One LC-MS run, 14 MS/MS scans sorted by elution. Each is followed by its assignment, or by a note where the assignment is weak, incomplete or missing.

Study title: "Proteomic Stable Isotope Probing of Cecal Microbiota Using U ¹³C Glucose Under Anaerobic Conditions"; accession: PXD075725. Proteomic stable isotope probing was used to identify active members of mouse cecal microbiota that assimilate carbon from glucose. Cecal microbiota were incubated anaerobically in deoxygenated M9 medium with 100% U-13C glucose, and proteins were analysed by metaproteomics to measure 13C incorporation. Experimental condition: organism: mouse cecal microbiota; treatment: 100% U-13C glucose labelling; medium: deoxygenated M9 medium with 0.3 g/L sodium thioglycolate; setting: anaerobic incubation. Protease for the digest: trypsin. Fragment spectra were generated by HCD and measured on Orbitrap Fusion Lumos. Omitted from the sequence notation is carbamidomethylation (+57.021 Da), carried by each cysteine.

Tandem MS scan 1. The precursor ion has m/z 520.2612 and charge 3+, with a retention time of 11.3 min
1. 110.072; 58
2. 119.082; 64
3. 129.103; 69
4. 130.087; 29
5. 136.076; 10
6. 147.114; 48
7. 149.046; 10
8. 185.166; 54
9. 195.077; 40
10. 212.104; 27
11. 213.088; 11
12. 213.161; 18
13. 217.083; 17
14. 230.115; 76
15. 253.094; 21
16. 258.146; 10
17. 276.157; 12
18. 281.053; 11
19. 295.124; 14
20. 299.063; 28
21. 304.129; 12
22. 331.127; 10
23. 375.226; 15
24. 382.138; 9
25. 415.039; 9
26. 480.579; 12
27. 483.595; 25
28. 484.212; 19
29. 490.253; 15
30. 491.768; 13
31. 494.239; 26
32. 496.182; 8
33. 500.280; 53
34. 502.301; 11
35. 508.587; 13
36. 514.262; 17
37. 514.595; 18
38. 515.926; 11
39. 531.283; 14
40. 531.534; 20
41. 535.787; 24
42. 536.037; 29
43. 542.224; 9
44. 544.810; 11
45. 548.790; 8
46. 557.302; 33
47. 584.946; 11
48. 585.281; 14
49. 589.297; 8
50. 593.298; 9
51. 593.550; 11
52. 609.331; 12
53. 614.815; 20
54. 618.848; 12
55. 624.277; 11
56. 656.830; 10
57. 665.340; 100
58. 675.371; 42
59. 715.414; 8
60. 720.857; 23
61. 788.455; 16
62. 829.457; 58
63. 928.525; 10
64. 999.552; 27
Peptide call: TQTDNPNLGKDVEK [firm, 99%]
Fragment ions:
129.10: y1-H2O
130.09: y1-NH3
147.11: y1
212.10: b2-H2O
213.09: b2-NH3
217.08: TD internal
230.12: b2
258.15: y2-H2O
276.16: y2
331.13: TDN internal
375.23: y3
490.25: y4
491.77: y9-NH3^2
500.28: y9^2
514.26: precursor-H2O^3
514.60: precursor-H2O^3+i
542.22: b5-H2O
548.79: y10-NH3^2
557.30: y10^2
614.82: y11^2
656.83: y12-NH3^2
665.34: y12^2
675.37: y6
720.86: y13-NH3^2
788.46: y7
999.55: y9

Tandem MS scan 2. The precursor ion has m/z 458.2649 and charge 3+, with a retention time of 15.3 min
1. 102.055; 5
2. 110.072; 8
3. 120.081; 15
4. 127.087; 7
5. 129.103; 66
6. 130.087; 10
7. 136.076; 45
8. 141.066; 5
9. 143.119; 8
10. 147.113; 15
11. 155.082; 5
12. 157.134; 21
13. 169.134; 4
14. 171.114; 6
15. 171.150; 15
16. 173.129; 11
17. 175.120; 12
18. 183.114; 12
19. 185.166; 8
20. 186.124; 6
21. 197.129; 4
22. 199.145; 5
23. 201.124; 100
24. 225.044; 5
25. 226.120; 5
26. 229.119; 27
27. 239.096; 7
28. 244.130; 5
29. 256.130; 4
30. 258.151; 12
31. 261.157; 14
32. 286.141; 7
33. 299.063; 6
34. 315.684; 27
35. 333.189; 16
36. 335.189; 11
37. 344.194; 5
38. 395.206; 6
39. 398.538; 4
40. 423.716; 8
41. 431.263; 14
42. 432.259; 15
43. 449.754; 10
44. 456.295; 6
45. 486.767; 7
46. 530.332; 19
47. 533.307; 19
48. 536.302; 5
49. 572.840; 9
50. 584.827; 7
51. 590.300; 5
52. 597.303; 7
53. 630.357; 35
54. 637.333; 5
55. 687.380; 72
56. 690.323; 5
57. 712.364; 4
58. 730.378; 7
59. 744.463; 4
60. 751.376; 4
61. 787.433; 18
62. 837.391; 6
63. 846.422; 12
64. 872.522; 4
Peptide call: IDSGKQTIVGINK [firm, 99%]
Fragment ions:
129.10: y1-H2O
130.09: y1-NH3
147.11: y1
201.12: a2
229.12: b2
244.13: y2-NH3
261.16: y2
431.26: y4
530.33: y5
572.84: y11^2
630.36: y12^2
712.36: b7-H2O
730.38: b7
744.46: y7
872.52: y8
Likely also present: DLGPTVSAR, charge 2, m/z 458.25; its peaks: y1 175.12, b3 286.14, y3 333.19, y4 432.26, y5 533.31, y7 687.38

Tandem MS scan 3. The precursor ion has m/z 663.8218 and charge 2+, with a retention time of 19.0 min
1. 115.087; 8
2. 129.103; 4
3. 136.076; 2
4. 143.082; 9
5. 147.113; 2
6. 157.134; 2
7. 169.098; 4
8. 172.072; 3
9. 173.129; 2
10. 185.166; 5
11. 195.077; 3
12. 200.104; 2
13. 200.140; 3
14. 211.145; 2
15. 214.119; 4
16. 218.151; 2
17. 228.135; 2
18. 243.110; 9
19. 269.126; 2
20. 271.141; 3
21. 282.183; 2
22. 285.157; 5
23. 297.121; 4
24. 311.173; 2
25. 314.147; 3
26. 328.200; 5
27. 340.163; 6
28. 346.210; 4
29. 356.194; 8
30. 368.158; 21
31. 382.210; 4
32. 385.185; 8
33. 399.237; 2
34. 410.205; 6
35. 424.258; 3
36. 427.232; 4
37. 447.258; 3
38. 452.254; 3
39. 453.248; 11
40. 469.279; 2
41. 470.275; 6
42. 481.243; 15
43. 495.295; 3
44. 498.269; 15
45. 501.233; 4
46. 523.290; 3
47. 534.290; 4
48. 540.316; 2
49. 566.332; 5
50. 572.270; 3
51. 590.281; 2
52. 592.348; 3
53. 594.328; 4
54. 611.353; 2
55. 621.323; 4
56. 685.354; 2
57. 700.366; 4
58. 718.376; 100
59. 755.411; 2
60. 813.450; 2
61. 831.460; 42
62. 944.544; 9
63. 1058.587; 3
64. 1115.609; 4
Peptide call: LVNECTGTFTGK [tentative, 60%]
Fragment ions:
129.10: y1-H2O
147.11: y1
185.17: a2
452.25: y4

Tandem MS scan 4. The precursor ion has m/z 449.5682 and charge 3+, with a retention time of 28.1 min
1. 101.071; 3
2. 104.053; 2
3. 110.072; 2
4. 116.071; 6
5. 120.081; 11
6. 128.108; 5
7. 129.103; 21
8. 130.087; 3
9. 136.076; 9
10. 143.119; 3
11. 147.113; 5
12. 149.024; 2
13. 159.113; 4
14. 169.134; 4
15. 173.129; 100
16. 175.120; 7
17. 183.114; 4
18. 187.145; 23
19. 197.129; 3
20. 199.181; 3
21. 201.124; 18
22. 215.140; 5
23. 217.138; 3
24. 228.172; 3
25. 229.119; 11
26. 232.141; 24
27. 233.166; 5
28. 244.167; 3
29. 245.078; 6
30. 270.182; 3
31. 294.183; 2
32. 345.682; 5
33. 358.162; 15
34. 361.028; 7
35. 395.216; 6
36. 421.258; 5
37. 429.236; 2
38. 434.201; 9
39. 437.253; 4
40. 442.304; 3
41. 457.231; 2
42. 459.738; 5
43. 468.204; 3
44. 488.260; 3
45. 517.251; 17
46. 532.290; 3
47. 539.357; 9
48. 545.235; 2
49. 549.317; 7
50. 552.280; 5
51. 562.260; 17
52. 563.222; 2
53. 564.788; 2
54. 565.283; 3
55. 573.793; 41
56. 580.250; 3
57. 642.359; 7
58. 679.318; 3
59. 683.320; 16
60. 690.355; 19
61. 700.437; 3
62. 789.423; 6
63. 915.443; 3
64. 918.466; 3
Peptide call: SILDEVKQSDGR [firm, 99%]
Fragment ions:
101.07: immonium Q
173.13: a2
175.12: y1
183.11: b2-H2O
201.12: b2
228.17: VK internal
229.12: LD internal
232.14: y2
245.08: DE internal
345.68: y6^2
358.16: LDE internal
395.22: y7^2
429.24: b4
434.20: y4
457.23: LDEV internal
459.74: y8^2
517.25: y9^2
545.24: y5-NH3
562.26: y5
564.79: y10-H2O^2
565.28: y10-NH3^2
573.79: y10^2
690.36: y6
789.42: y7
918.47: y8

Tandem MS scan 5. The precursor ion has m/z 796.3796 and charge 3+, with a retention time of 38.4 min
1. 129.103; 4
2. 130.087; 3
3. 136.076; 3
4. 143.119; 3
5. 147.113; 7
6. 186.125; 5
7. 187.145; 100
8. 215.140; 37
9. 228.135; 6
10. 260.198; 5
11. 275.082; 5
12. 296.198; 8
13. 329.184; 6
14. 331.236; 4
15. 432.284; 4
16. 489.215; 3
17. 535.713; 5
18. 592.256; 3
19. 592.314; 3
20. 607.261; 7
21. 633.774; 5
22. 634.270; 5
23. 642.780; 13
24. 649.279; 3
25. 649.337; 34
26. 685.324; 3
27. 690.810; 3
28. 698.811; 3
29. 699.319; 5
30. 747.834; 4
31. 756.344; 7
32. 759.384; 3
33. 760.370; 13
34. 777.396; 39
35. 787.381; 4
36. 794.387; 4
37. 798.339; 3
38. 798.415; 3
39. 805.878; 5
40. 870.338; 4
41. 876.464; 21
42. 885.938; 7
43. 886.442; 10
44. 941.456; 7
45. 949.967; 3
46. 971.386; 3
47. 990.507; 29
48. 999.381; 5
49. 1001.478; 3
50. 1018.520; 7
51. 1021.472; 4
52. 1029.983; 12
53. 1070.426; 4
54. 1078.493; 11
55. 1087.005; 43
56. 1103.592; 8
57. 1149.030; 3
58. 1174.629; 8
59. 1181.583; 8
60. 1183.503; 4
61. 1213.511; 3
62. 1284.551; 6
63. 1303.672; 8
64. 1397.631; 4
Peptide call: TLNCQGCHIEALNVQGCTALK [firm, 99%]
Fragment ions:
129.10: y1-H2O
130.09: y1-NH3
147.11: y1
187.15: a2
215.14: b2
228.14: LN internal
260.20: y2
275.08: NC internal
329.18: b3
331.24: y3
432.28: y4
489.22: b4
592.31: y5
607.26: b10^2
633.77: b11-H2O^2
634.27: b11-NH3^2
642.78: b11^2
649.34: y6
690.81: b12-NH3^2
699.32: b12^2
747.83: b13-NH3^2
756.34: b13^2
759.38: y7-H2O
760.37: y7-NH3
777.40: y7
805.88: b14^2
876.46: y8
885.94: y16^2
886.44: y16^2+i
941.46: y17-NH3^2
949.97: y17^2
971.39: b8
990.51: y9
1021.47: y18-NH3^2
1029.98: y18^2
1078.49: y19-NH3^2
1087.01: y19^2
1103.59: y10
1174.63: y11
1213.51: b10
1284.55: b11
1303.67: y12
1397.63: b12

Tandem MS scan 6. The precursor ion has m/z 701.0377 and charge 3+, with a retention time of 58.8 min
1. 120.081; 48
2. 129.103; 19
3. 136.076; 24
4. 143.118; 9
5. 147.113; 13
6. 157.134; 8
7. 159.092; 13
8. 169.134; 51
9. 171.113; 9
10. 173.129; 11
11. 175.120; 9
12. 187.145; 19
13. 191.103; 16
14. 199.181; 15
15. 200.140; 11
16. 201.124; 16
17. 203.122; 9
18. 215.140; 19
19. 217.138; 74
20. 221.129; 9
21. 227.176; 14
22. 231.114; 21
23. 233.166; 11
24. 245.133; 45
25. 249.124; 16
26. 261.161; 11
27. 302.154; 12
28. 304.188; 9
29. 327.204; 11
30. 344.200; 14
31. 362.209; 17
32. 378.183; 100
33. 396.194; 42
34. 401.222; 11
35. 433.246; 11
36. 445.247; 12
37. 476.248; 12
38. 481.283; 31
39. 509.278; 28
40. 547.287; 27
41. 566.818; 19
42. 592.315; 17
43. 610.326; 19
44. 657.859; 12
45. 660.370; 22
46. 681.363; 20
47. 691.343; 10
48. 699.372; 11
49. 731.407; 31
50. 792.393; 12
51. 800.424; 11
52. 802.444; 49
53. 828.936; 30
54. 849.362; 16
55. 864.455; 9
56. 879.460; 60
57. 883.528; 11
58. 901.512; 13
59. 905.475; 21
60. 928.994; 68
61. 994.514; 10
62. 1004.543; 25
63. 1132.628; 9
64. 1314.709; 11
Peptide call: LMVTGGVEPTKENIEGWIK [good, 90%]
Fragment ions:
129.10: y1-H2O
147.11: y1
159.09: immonium W
217.14: a2
245.13: b2
327.20: PTK internal
344.20: b3
445.25: b4
657.86: y11^2
800.42: y14^2
828.94: y15^2
879.46: y16^2
928.99: y17^2
994.51: y18^2
1314.71: y11

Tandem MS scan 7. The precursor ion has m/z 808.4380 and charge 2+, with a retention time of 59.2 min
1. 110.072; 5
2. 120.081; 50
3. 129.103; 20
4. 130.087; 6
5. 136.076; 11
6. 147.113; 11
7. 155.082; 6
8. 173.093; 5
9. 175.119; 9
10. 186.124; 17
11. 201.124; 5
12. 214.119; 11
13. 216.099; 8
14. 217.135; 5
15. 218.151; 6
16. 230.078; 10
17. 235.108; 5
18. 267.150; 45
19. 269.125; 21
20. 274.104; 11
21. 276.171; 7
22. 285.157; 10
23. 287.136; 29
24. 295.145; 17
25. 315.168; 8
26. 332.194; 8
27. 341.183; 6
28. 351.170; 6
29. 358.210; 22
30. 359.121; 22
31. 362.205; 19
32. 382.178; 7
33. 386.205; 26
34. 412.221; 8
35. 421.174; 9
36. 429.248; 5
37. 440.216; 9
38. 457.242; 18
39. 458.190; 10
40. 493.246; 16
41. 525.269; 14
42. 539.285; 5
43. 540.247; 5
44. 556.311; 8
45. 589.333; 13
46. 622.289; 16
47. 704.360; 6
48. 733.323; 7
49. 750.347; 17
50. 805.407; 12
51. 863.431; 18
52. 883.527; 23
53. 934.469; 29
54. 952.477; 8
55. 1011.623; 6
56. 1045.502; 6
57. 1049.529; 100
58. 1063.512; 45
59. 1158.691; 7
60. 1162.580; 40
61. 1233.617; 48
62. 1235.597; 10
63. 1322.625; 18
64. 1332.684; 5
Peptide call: DNEVFKPIDLINAK [firm, 99%]
Fragment ions:
120.08: immonium F
129.10: y1-H2O
130.09: y1-NH3
147.11: y1
201.12: y2-NH3
218.15: y2
230.08: b2
315.17: y3-NH3
332.19: y3
359.12: b3
458.19: b4
883.53: y8
1011.62: y9
1158.69: y10

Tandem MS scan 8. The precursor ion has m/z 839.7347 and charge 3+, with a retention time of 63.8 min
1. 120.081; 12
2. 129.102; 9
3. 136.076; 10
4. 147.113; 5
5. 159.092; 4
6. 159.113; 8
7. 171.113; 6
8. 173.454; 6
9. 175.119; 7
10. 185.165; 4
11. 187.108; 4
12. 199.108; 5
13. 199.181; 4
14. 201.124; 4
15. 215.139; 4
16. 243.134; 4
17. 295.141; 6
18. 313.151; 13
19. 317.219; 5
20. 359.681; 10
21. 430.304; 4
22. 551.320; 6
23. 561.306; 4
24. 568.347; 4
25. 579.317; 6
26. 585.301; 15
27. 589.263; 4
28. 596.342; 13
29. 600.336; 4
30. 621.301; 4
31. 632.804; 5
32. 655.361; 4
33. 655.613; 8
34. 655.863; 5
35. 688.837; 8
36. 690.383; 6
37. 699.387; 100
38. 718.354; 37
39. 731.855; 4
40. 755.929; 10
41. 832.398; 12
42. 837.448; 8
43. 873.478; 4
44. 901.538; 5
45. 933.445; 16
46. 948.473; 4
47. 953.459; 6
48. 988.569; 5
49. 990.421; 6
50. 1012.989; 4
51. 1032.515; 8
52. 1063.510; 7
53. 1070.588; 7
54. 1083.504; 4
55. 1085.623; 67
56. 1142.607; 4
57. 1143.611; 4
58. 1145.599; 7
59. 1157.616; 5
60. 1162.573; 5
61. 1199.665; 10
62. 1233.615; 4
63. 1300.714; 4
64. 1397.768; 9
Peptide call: SVTDWTDNAPEGVLVTNPPYGER [good, 90%]
Fragment ions:
136.08: immonium Y
159.09: immonium W
159.11: a2
175.12: y1
187.11: b2
295.14: TNP-H2O internal
313.15: TNP internal
359.68: y6^2
589.26: b5
621.30: y5
718.35: y6
832.40: y7
933.45: y8
990.42: b9
1032.52: y9
1145.60: y10

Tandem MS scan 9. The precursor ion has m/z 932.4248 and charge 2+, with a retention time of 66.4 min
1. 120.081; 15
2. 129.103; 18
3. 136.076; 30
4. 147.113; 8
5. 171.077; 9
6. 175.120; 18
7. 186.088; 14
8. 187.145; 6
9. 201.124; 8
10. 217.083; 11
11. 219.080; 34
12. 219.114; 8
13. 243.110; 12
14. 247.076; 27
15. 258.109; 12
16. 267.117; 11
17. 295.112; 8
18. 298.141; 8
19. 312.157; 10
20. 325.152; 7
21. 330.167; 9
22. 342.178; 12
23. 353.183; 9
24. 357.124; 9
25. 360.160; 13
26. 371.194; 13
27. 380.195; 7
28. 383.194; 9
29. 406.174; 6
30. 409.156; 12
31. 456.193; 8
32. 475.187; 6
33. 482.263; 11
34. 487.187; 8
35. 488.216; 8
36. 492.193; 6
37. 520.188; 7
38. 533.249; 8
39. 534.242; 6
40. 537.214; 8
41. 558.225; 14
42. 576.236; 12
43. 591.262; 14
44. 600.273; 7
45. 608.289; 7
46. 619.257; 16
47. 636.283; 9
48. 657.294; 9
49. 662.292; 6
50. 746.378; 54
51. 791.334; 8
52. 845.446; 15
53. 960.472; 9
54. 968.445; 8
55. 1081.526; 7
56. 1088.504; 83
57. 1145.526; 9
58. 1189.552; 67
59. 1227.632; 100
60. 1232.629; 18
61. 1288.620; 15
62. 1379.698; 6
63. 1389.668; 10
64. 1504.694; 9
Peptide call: DMIDTVTPTVEEWGDR [firm, 99%]
Fragment ions:
175.12: y1
219.08: a2
247.08: b2
312.16: IDT-H2O internal
330.17: IDT internal
360.16: b3
475.19: b4
533.25: y4
558.23: b5-H2O
576.24: b5
657.29: b6-H2O
662.29: y5
791.33: y6
1088.50: y9
1189.55: y10
1288.62: y11
1389.67: y12
1504.69: y13

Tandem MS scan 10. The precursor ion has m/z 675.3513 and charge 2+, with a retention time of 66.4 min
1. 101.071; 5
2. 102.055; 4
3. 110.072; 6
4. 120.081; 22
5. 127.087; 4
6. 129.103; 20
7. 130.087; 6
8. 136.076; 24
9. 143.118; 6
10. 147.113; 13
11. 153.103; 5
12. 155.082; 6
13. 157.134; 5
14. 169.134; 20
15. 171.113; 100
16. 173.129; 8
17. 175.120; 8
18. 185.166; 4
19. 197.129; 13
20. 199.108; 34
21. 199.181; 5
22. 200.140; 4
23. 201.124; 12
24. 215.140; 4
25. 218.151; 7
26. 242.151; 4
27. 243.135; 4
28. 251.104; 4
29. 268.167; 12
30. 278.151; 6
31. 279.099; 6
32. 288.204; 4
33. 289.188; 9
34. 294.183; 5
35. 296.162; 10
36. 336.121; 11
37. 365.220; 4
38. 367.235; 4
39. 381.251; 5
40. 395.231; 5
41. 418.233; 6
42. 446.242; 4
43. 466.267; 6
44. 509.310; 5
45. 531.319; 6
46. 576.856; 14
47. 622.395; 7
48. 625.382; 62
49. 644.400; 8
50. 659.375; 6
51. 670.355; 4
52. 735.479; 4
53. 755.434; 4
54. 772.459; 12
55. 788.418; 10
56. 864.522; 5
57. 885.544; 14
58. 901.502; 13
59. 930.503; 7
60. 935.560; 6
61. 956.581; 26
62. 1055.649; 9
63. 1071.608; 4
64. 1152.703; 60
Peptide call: YEGVLEIEELR [good, 90%]
Fragment ions:
102.06: immonium E
136.08: immonium Y
175.12: y1
288.20: y2
659.38: y5
788.42: y6
901.50: y7

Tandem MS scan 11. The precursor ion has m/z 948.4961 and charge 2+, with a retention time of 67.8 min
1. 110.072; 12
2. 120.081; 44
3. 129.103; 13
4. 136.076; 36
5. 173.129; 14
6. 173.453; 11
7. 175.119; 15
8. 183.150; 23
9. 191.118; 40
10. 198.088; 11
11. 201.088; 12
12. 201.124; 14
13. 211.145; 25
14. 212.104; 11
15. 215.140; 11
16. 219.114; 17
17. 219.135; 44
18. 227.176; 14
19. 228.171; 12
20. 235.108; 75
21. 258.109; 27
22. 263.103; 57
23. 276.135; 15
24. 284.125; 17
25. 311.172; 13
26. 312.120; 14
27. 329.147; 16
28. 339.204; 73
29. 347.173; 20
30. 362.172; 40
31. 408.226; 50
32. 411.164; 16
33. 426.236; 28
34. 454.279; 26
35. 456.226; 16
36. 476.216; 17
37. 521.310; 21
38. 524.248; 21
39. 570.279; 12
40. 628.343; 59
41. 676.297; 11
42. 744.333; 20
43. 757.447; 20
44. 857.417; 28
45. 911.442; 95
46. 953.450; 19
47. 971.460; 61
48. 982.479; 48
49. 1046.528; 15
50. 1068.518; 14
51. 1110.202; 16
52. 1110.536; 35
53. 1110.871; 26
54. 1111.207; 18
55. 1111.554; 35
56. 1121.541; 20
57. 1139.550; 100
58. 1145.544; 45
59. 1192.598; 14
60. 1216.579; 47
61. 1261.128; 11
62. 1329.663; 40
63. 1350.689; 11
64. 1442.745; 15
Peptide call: ESGHIGYLNPAPLQSITV [good, 90%]
Fragment ions:
110.07: immonium H
136.08: immonium Y
201.12: y2-H2O
219.14: y2
339.20: PLQ internal
411.16: b4
426.24: PLQS internal
524.25: b5
570.28: b11^2
744.33: b7
757.45: y7
857.42: b8
953.45: b9-H2O
971.46: b9
1068.52: b10
1111.55: a11
1121.54: b11-H2O
1139.55: b11

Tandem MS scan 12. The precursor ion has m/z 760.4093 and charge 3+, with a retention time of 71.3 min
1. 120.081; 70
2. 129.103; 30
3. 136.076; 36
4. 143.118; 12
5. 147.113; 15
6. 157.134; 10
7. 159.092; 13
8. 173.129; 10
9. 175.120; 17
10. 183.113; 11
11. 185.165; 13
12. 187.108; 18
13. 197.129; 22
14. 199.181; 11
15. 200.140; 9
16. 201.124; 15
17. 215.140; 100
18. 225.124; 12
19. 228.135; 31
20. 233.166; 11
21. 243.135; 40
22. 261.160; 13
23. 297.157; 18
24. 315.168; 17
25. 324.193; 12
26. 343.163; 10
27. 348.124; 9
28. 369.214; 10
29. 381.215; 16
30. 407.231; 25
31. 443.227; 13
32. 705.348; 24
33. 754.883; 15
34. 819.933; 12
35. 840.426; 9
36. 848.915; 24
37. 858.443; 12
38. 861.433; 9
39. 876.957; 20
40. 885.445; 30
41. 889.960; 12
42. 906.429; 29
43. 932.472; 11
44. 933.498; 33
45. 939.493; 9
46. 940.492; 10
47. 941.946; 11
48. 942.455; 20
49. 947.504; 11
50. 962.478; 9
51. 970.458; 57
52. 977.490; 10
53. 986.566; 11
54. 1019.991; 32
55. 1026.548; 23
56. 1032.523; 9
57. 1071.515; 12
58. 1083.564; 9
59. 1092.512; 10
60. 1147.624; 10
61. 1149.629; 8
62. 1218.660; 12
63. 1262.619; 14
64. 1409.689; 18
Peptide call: INSVLNSYGIASIEEAEKITK [firm, 99%]
Fragment ions:
129.10: y1-H2O
136.08: immonium Y
147.11: y1
200.14: a2
228.14: b2
297.16: b3-H2O
315.17: b3
819.93: y15^2
876.96: y16^2
933.50: y17^2
947.50: y8
1026.55: y19^2
1083.56: y20^2
1147.62: y10
1218.66: y11

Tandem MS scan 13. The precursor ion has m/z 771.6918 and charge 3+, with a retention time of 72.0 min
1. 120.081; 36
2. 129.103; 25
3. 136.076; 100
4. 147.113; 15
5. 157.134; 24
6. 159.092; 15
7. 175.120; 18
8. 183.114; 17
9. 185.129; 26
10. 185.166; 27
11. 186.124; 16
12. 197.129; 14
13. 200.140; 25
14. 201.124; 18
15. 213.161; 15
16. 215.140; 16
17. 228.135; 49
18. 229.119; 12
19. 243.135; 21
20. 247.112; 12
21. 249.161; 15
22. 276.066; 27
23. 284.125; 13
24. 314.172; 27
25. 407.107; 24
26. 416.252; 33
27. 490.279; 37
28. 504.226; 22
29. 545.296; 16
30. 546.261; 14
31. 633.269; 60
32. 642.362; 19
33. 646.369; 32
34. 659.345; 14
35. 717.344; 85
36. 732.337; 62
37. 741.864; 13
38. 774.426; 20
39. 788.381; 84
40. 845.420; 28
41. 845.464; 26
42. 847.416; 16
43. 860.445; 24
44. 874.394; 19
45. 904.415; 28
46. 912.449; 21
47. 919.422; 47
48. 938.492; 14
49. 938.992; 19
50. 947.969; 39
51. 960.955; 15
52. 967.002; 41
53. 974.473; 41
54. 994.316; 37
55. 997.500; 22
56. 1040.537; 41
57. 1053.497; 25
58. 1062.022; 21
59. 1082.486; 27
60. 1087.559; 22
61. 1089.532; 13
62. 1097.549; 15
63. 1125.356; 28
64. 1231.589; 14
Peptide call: ATEMLLTEAEAAYMAGDEPTAK [good, 90%]
Fragment ions:
129.10: y1-H2O
136.08: immonium Y
147.11: y1
200.14: y2-H2O
201.12: y2-NH3
284.13: b3-H2O
416.25: y4
545.30: y5
546.26: b5
659.35: b6
717.34: y7
788.38: y8
919.42: y9
1082.49: y10
1231.59: b12

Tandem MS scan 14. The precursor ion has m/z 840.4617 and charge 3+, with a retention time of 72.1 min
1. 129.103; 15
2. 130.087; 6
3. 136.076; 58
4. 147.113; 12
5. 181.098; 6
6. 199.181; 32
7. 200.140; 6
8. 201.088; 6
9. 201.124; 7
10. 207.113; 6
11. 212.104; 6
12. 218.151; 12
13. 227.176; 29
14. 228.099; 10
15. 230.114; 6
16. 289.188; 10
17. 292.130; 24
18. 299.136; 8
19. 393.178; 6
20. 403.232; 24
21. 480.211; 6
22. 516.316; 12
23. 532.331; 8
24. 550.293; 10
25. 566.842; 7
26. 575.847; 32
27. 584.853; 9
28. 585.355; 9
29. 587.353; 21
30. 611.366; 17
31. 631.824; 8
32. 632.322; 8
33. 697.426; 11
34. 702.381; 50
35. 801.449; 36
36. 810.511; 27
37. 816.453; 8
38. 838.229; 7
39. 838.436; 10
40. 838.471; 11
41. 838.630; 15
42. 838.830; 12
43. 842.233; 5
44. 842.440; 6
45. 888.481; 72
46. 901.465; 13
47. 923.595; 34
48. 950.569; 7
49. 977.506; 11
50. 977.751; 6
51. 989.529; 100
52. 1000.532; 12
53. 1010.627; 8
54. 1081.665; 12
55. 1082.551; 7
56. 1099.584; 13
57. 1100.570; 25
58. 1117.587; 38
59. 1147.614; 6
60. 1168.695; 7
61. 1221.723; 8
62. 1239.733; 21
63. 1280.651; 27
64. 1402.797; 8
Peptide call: ILLDKNIISASAYQTSVDALNAAK [firm, 99%]
Fragment ions:
129.10: y1-H2O
130.09: y1-NH3
136.08: immonium Y
147.11: y1
199.18: a2
200.14: y2-H2O
201.12: y2-NH3
212.10: QT-H2O internal
218.15: y2
227.18: b2
230.11: QT internal
289.19: y3
292.13: YQ internal
393.18: YQT internal
403.23: y4
480.21: YQTS internal
516.32: y5
532.33: b10-H2O^2
550.29: y11-H2O^2
575.85: b11-H2O^2
584.85: b11^2
585.36: b11^2+i
587.35: y6
611.37: b12-H2O^2
631.82: y12-H2O^2
632.32: y12-NH3^2
697.43: b6
702.38: y7
801.45: y8
810.51: b7
816.45: b15^2
888.48: y9
923.60: b8
989.53: y10
1010.63: b9
1081.67: b10
1099.58: y11-H2O
1100.57: y11-NH3
1117.59: y11
1168.70: b11
1221.72: b12-H2O
1239.73: b12
1280.65: y12
1402.80: b13